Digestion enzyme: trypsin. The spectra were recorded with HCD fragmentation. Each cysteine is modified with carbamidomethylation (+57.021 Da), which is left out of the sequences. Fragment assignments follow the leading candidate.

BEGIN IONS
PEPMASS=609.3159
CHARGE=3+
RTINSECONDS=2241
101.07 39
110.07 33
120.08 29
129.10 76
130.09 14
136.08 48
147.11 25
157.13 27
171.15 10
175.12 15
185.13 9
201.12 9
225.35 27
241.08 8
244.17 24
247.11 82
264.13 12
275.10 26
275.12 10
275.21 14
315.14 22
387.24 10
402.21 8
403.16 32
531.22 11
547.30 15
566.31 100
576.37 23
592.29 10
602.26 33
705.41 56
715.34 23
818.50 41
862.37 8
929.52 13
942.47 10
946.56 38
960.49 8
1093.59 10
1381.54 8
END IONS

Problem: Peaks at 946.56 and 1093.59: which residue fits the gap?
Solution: The gap equals 147.03 and corresponds to methionine (M) with oxidation, which has a residue mass of 147.04.

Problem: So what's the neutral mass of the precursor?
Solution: The calculation (m/z − 1.00728) × 3 returns 1824.926 Da.

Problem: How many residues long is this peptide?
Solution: The peptide has 15 residues.

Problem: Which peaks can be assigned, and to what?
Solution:
y1 +K	147.11
y2 +K	275.21
y5 +STL	576.37
y6 +E	705.41
y7 +L	818.50
y8 +Q	946.56
y9 +M[+15.9949]	1093.59
y9++	547.30
y1-H2O	129.10
y1-NH3	130.09
y8-NH3	929.52
b2-NH3	275.10
b3-NH3	403.16
b4-H2O	531.22
b5-H2O	602.26
b6-H2O	715.34
b7-H2O	862.37
a1	101.07
a2	264.13
internal AL-CO	157.13
internal AL	185.13
imm. Y	136.08

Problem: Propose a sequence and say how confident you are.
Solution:
  QYQEALM[+15.9949]QLESTLKK [secure]

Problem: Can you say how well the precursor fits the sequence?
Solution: -1.8 ppm, based on a calculated m/z of 609.3170.

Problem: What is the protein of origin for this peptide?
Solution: Cytochrome P450 20A1 (Cyp20a1, Q8BKE6), residues 223 to 237.